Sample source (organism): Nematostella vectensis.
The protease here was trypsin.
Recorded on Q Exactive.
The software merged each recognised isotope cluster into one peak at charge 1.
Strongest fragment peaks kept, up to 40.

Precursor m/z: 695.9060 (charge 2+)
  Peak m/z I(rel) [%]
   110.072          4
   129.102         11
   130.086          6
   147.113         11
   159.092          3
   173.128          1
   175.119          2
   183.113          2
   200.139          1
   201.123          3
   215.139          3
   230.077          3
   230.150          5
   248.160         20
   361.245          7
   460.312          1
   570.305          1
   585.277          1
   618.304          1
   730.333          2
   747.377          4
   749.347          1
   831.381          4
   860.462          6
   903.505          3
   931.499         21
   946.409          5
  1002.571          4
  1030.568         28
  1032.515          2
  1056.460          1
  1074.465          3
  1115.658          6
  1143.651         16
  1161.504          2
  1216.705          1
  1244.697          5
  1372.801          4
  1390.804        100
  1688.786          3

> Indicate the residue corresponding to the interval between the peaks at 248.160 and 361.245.
A gap of 113.085 fits leucine or isoleucine (L/I), residue mass 113.084.

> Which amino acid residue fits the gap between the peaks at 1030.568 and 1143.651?
The spacing comes out at 113.083. That corresponds to leucine or isoleucine (L/I), residue mass 113.084.

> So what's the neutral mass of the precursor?
Taking the proton mass 1.00728 off the m/z and then multiplying by 2 gives 1389.797 Da.

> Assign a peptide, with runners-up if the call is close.
SLNRFEIAVITK
Posterior probability: 0.99

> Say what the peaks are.
129.102 y1-H2O+, 130.086 y1-NH3+, 147.113 y1+, 173.128 a2+, 183.113 b2-H2O+, 201.123 b2+, 215.139 int. IT, 230.150 y2-H2O+, 248.160 y2+, 361.245 y3+, 460.312 y4+, 747.377 b6+, 860.462 b7+, 903.505 a8+, 931.499 b8+, 1002.571 a9+, 1030.568 b9+, 1115.658 a10+, 1143.651 b10+, 1216.705 a11+, 1244.697 b11+, 1390.804 parent+

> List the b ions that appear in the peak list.
b2, b6, b7, b8, b9, b10 and b11.

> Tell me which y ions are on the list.
y1, y2, y3 and y4.

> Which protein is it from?
Proteasome subunit beta (NEMVEDRAFT_v1g167347, A7S7D6), residues 226 to 237.

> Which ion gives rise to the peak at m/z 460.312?
The ion at m/z 460.312 is y4+, corresponding to the last 4 residues (VITK), charge 1+.